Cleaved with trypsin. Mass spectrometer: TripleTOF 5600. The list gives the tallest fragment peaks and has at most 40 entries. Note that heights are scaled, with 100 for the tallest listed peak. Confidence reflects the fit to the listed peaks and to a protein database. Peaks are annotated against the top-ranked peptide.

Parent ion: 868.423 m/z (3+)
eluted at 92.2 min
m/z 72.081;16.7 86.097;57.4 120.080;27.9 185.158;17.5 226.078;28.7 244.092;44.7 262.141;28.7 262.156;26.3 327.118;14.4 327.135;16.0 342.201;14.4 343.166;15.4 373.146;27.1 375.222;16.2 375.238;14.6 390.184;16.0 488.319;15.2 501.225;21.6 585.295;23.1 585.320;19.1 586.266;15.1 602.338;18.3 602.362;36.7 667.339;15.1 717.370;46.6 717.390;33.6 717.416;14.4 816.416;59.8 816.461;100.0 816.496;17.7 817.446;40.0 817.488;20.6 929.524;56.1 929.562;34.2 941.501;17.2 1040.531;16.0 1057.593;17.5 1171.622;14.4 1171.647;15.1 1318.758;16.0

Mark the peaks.
262.156	y2
375.238	y3
488.319	y4
602.362	y5
717.390	y6
816.461	y7
929.524	y8
1057.593	y9
1171.647	y10
342.201	b3
585.295	b5
941.501	b9
667.339	b6-NH3
244.092	int. EN
343.166	int. VEN
390.184	int. FNQ
72.081	imm(V)
86.097	imm(L/I)
120.080	imm(F)

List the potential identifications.
IVENEVSGINETFNQIVDNLISR, probability 0.99

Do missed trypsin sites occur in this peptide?
No site was missed.

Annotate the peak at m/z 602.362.
Ion: y5. m/z: 602.362. Corresponds to the last 5 residues (NLISR), charge 1+.

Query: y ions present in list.
y2, y3, y4, y5, y6, y7, y8, y9 and y10.